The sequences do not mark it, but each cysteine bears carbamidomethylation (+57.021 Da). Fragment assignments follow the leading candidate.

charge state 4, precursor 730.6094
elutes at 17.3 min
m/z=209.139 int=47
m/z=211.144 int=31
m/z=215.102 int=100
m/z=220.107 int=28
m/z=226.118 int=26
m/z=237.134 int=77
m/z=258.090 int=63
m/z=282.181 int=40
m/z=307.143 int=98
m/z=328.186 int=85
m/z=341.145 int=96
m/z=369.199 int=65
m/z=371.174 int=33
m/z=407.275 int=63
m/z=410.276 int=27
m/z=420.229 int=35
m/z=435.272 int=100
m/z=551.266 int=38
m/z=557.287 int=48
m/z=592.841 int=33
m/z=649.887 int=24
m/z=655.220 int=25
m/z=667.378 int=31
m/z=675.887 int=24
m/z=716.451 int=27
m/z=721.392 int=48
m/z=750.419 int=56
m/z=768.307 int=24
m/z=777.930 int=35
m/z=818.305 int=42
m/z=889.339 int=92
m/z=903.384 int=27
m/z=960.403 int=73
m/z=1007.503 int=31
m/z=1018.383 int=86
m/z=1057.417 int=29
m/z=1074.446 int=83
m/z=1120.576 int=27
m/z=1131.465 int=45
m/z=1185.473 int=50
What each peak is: 307.143 y2, 420.229 y3, 557.287 y4, 903.384 y7, 960.403 y8, 1074.446 y9, 435.272 b4, 716.451 b7, 282.181 b8(3+), 592.841 b12(2+), 721.392 b14(2+), 777.930 b15(2+), 1057.417 y9-NH3, 1185.473 y10-NH3, 407.275 a4, 226.118 int(PGA), 341.145 int(PGAD), 371.174 int(PCL), 410.276 int(PLAK)
Assignment: VVVHPLAKPGADPCLYQNGGCEHICK - 0.90
Mods: only the fixed ones; Formula: C126H199N37O37S3; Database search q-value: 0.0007; Precursor neutral mass: 2918.408 Da; Cleavage: one end was not made by the enzyme; Residues the ladder does not order: V1-H4, P5-A7, P9-D12, P13-C14, Y16-Q17, G20-E22, C25-K26

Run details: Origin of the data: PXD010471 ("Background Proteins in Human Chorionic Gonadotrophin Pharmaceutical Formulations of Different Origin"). This one is from Homo sapiens. The protein sample was treated with trypsin for digestion. MS2 spectra: HCD, acquired on Q Exactive.